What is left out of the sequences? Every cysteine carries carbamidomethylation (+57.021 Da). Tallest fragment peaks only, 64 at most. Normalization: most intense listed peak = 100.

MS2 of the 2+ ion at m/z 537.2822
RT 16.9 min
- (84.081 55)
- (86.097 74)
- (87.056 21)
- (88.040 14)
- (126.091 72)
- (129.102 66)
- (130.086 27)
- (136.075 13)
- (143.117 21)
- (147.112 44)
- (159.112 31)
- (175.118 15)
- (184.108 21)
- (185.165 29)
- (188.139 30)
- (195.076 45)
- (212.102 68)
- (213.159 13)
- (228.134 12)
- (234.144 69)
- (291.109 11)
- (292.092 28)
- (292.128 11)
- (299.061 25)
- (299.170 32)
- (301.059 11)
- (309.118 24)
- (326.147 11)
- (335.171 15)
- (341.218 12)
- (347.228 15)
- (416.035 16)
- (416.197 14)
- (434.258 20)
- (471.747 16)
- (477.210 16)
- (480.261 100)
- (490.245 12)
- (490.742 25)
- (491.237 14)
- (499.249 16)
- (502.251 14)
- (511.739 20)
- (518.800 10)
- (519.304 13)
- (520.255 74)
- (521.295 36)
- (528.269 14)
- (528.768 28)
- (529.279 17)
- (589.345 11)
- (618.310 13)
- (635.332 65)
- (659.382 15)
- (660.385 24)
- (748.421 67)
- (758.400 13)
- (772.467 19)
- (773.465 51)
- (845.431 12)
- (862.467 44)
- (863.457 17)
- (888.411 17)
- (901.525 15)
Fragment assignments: y1 +K (147.112) | y2 +S (234.144) | y3 +L (347.228) | y4 +S (434.258) | y5 +S (521.295) | y6 +N (635.332) | y7 +L (748.421) | y8 +N (862.467) | y9++ +P (480.261) | b2 +NP (212.102) | b3 +N (326.147) | y1-H2O (129.102) | y1-NH3 (130.086) | y6-NH3 (618.310) | y8-NH3 (845.431) | y9-NH3++ (471.747) | b2-NH3 (195.076) | b3-NH3 (309.118) | a1 (87.056) | a2 (184.108) | precursor-H2O++ (528.269) | precursor-NH3++ (528.768) | internal-NL (228.134) | imm K-NH3 (84.081) | imm L/I (86.097)
Proposed sequence: NPNLNSSLSK
Reliability: confident
Other contenders: none
Theoretical neutral mass: 1072.5513 Da
Precursor mass error: -1.3 ppm
Intensity explained: 54%
Bonds covered: 9 of 9
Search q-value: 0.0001
Protein match: Aminoacyl tRNA synthase complex-interacting multifunctional protein 2 (NEZAVI_LOCUS12469, A0A9P0HL08)
Organism: Nezara viridula
Observed mass: 1072.550 Da

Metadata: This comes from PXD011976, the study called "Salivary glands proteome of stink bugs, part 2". Origin (species): Nezara viridula. The sample: material: salivary glands; sex and stage: mature female; extract: soluble protein extract, trypsin digest. Digestion of the proteins employed trypsin. The mass spectrometer used for acquisition was Q Exactive Plus.